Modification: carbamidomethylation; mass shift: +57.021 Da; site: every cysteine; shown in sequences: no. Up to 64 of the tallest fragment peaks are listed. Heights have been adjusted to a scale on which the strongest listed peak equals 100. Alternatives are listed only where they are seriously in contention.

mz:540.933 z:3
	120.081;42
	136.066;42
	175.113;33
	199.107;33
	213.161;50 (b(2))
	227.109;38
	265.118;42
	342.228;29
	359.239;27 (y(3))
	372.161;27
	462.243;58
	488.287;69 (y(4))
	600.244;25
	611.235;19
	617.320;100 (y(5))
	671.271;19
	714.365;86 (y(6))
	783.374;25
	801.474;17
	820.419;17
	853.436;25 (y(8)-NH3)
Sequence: VLYEMDGVPEELAR (good)
PTMs: none
Formula: C71H113N17O24S
Theoretical neutral mass: 1619.7865 Da
Explained intensity: 43%
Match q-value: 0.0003
From protein: Large ribosomal subunit protein uL16 (rplP, P0ADY9)
Position in protein: 101-114
Organism: Escherichia coli
Precursor neutral mass: 1619.777 Da
Order not fixed by the main ion series: V1-L2, Y3-V8, L12-R14

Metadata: The sample was prepared from Escherichia coli. Sample conditions: extract: phosphopeptide enrichment. The protease here was trypsin. Spectra were acquired on TripleTOF 5600.